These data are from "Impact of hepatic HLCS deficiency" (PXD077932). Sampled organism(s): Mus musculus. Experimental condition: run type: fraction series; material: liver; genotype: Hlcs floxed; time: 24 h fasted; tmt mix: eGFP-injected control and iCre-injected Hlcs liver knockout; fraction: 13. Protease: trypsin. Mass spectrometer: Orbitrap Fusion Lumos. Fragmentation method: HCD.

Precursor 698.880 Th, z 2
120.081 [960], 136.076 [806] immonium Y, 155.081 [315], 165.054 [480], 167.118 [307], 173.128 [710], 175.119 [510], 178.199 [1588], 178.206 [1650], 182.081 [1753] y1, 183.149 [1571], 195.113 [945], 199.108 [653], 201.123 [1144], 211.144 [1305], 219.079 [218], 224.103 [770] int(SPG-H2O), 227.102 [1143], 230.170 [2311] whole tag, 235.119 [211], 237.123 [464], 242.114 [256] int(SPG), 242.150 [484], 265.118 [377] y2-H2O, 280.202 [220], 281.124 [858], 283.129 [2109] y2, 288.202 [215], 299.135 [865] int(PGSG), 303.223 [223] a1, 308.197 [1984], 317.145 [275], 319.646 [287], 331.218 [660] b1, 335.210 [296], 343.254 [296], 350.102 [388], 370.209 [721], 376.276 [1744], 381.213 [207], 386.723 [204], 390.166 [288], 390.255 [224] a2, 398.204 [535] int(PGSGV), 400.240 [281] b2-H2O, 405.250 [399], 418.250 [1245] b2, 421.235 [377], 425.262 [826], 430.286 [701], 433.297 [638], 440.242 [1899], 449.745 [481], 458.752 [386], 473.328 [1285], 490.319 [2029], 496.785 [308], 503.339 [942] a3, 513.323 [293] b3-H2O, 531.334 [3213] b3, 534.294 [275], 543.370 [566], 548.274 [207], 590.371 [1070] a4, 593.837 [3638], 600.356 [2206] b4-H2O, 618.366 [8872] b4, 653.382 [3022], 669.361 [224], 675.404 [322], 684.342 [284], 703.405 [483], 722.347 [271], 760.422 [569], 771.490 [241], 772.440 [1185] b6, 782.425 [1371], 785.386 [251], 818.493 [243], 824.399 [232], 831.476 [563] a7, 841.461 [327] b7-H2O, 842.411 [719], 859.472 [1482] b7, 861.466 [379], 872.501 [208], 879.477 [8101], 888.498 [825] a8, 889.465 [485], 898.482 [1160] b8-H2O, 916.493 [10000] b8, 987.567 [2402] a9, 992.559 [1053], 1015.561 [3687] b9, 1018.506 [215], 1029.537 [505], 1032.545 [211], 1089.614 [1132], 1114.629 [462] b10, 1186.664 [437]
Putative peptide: [+229.1629]-TSLSPGSGVVTY
Probability correct: 0.99
Elemental formula: C59[13C]4H102N13[15N]O21
Cleavages seen: 10 of 11
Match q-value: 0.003
Protein match: Cytoplasmic aconitate hydratase (Aco1, P28271)
Position in protein: 469-480
Organism: Mus musculus
Neutral mass: 1395.745 Da
Order not fixed by the main ion series: P5-G6